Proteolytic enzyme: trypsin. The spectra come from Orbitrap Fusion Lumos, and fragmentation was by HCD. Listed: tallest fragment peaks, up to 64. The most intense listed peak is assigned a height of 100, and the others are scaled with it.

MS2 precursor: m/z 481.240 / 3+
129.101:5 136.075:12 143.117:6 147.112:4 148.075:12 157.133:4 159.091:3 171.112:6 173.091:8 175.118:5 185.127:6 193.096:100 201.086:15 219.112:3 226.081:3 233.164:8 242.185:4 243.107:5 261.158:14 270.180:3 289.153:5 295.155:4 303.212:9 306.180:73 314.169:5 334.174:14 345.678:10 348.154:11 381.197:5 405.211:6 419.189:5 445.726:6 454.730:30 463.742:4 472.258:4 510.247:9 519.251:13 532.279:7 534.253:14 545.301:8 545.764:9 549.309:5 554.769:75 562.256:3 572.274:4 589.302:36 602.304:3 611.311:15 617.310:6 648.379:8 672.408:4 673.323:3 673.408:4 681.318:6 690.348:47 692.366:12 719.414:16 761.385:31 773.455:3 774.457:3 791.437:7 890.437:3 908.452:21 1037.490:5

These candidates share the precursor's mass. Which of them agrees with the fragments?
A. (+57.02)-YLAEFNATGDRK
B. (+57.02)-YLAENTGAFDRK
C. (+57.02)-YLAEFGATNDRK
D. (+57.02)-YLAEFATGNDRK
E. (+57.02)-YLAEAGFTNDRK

Selected: D, (+57.02)-YLAEFATGNDRK. Series b and y, matched ions: 14 for A, 11 for B, 15 for C, 19 for D and 12 for E.

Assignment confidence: probable
Assigned peaks: 129.101 y1-H2O, 136.075 immonium Y, 147.112 y1, 157.133 LA-CO internal, 173.091 AT internal, 185.127 LA internal, 193.096 a1, 201.086 AE internal, 219.112 FA internal, 295.155 y5^2+, 303.212 y2, 306.180 a2, 314.169 LAE internal, 334.174 b2, 345.678 y6^2+, 348.154 AEF internal, 381.197 y7^2+, 405.211 b3, 419.189 AEFA internal, 445.726 y8-H2O^2+, 454.730 y8^2+, 510.247 y9-H2O^2+, 519.251 y9^2+, 532.279 y4, 534.253 b4, 545.764 y10-H2O^2+, 554.769 y10^2+, 572.274 y5-NH3, 589.302 y5, 602.304 y11-H2O^2+, 611.311 y11^2+, 673.323 y6-NH3, 681.318 b5, 690.348 y6, 761.385 y7, 890.437 y8-H2O, 908.452 y8, 1037.490 y9